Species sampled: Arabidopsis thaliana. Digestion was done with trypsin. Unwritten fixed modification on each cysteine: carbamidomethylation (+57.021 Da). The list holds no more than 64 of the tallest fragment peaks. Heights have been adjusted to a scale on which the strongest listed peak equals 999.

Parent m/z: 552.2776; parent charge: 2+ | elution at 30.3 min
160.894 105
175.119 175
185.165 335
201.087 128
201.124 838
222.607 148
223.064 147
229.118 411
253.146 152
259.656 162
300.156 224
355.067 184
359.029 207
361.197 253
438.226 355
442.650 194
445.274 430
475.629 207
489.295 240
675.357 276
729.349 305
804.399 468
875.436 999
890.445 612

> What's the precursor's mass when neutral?
In daltons, 1102.541, from (m/z − 1.00728) × 2.

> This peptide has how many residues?
Number of residues: 9.

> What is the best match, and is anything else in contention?
DLAEADKWR (confident)

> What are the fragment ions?
y1: 175.119
internal AE: 201.087
a2: 201.124
b2: 229.118
b3: 300.156
y2: 361.197
y7++: 438.226
y3: 489.295
y5: 675.357
y6: 804.399
y7: 875.436

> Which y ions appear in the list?
y1, y2, y3, y5, y6 and y7.

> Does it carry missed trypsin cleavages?
The number of missed sites is 1: after K7.

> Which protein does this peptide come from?
(thale cress) hypothetical protein (At3g18790, A0A384KQ28), residues 39 to 47; the same sequence is also encoded elsewhere (other genes: 1).